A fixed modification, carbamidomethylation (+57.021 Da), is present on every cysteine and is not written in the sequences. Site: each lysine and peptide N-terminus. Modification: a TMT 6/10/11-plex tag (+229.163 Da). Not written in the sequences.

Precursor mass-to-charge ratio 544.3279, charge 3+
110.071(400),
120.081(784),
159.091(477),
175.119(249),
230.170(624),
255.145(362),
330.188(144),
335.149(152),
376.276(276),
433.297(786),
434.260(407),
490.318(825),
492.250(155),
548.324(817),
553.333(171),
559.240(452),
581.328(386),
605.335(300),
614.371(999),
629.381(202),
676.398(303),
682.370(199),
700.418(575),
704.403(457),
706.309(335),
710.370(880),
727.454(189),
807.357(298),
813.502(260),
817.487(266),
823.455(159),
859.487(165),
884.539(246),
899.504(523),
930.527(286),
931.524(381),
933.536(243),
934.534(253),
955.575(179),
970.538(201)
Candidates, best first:
#1 LQASALAAWGGK 99%
Molecular formula: C69[13C]8H125N17[15N]2O19
Monoisotopic mass: 1629.9608 Da
Mass error: +0.6 ppm
Explained intensity: 32%
Bonds covered: 8 of 11
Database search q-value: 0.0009
Source protein: Fructose-bisphosphate aldolase B (Aldob, Q91Y97)
Position in protein: 306-317
Organism: Mus musculus
Observed mass: 1629.962 Da
Stretches of unproven order: L1-S4
Fragment assignments:
- imm W, 159.091
- tag ion, 230.170
- y4-NH3++, 330.188
- y1, 376.276
- y2, 433.297
- y3, 490.318
- b4, 629.381
- y4, 676.398
- b5, 700.418
- b6, 813.502
- b7, 884.539
- b8, 955.575

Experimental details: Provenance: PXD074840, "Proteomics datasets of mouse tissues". The sample was prepared from Mus musculus. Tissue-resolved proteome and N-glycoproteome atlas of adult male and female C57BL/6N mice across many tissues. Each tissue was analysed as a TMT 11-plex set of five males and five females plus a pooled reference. The proteins had been digested by trypsin. Note that the data were acquired on Orbitrap Exploris 240 with HCD fragmentation.